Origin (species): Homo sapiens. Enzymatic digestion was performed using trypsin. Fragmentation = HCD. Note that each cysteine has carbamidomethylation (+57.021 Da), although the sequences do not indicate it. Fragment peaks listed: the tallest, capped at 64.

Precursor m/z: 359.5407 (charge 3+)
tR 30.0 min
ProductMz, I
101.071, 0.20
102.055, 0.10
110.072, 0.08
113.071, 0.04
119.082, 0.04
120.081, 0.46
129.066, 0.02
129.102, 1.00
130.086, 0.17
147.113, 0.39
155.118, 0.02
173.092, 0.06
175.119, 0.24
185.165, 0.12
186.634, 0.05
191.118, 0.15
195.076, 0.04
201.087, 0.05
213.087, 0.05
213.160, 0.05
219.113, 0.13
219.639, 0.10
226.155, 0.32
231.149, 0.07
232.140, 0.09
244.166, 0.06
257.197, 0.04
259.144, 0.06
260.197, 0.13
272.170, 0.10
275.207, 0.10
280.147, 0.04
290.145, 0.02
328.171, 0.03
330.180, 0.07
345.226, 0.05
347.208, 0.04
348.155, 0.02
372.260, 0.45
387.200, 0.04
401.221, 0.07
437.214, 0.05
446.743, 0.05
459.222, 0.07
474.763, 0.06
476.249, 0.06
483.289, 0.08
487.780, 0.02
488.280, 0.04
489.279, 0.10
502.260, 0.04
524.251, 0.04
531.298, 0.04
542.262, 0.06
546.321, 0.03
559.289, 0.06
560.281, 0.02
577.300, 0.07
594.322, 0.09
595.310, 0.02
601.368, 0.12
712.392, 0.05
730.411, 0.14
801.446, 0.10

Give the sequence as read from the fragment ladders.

Neutral precursor mass: 1075.600 Da, from m/z 359.5407 at charge 3+.

Reading the y ions from the C-terminus, with water plus a proton (19.018) as the start:
y1 147.113: +128.095 = K
y2 275.207: +128.094 = K
y3 372.260: +97.053 = P
y5 601.368: +229.108 = perhaps Q + T (order unknown)
y6 730.411: +129.043 = E
y7 801.446: +71.035 = A
Step from the last y ion to MH+: 275.16 = perhaps F + K (order unknown)

b ladder, starting at 1.007 for a proton, read from the N-terminus:
b? 347.208: +346.201 = a gap of unknown composition
b? 476.249: +129.041 = E
b? 577.300: +101.051 = T

b 577.300 plus y 372.260 differs from the neutral mass plus two protons by 128.05 = Q

These steps get as far as [275.16 Da]AETQPKK, leaving the gaps open.

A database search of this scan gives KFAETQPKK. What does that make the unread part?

KF accounts for the 275.16 gap (calc. 275.163).
Calculated mass 1075.603 Da; observed 1075.600 Da.

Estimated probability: 99%
Matched peaks: 147.113 y1; 275.207 y2; 372.260 y3; 186.634 y3++; 601.368 y5; 730.411 y6; 801.446 y7; 474.763 y8++; 347.208 b3; 476.249 b4; 577.300 b5; 129.102 y1-H2O; 130.086 y1-NH3; 257.197 y2-H2O; 483.289 y4-NH3; 712.392 y6-H2O; 259.144 b2-NH3; 330.180 b3-NH3; 459.222 b4-NH3; 559.289 b5-H2O; 280.147 b5-H2O++; 173.092 int. AE-CO; 191.118 int. FA-CO; 201.087 int. AE; 219.113 int. FA; 226.155 int. PK; 348.155 int. FAE; 101.071 immonium Q; 102.055 immonium E; 120.081 immonium F